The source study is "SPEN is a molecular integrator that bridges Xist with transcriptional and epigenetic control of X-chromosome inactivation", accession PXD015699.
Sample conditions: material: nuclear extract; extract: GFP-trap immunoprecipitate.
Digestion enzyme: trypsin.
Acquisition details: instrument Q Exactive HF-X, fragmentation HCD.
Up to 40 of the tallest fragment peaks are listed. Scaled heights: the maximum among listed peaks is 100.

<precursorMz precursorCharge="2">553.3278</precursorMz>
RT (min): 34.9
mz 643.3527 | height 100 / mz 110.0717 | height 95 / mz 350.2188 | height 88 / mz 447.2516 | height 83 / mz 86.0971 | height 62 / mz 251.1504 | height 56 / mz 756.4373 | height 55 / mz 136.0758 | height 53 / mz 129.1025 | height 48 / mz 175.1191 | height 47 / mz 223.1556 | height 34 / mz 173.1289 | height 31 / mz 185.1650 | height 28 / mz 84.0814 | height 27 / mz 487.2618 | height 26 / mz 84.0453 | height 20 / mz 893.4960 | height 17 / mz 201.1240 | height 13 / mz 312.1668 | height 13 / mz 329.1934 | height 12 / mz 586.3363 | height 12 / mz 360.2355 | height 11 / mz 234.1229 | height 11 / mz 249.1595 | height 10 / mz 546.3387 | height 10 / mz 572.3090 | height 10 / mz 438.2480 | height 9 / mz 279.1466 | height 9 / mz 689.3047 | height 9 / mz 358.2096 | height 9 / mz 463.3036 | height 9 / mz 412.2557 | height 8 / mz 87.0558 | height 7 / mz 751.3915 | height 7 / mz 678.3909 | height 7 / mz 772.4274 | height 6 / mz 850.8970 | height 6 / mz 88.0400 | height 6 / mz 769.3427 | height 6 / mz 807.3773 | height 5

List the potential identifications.
- VIHLGVGTPGR | high

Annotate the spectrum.
86.10 [immonium L/I], 110.07 [immonium H], 175.12 [y_1], 185.17 [a_2], 223.16 [internal IH-CO], 251.15 [internal IH], 312.17 [y_3-NH3], 329.19 [y_3], 350.22 [b_3], 438.25 [y_9-H2O²⁺], 447.25 [y_9²⁺], 463.30 [b_4], 487.26 [y_5], 586.34 [y_6], 643.35 [y_7], 756.44 [y_8], 893.50 [y_9]